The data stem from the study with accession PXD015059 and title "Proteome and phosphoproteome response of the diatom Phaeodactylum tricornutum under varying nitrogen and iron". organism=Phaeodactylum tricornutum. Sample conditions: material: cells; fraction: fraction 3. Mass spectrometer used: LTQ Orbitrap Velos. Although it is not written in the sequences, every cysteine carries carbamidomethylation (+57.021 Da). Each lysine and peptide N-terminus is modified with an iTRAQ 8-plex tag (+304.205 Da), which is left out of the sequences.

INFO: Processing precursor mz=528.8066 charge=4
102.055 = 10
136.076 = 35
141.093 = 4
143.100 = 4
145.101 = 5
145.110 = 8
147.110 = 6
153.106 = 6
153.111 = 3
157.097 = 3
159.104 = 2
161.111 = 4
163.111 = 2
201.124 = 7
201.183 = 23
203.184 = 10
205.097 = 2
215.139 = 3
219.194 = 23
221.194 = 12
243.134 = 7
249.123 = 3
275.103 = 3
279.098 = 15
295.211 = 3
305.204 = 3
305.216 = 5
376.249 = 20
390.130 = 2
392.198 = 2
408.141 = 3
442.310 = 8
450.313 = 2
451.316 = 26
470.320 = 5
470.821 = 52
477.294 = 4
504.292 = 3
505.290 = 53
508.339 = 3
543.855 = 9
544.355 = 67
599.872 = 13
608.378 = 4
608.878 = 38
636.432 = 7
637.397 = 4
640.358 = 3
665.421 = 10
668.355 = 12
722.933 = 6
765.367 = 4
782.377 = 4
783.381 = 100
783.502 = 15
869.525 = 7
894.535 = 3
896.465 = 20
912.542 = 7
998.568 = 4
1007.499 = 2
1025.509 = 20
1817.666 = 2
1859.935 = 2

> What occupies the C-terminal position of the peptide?
That is lysine (K).

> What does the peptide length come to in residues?
Number of residues: 10.

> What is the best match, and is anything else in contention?
#1 AEYDLEFGKK 99%

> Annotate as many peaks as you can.
- 451.32: y1
- 442.31: y2++
- 295.21: y2+++
- 470.82: y3++
- 544.36: y4++
- 608.88: y5++
- 665.42: y6++
- 722.93: y7++
- 376.25: b1
- 505.29: b2
- 668.36: b3
- 783.38: b4
- 896.47: b5
- 1025.51: b6
- 599.87: y5-H2O++
- 765.37: b4-H2O
- 1007.50: b6-H2O
- 477.29: a2
- 640.36: a3
- 205.10: internal-FG
- 215.14: internal-LE-CO
- 243.13: internal-LE
- 279.10: internal-YD
- 390.13: internal-EYD-H2O
- 408.14: internal-EYD
- 637.40: internal-FGK
- 102.06: imm E
- 136.08: imm Y
- 305.22: cleaved tag

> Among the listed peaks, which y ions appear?
y1, y2, y3, y4, y5, y6 and y7.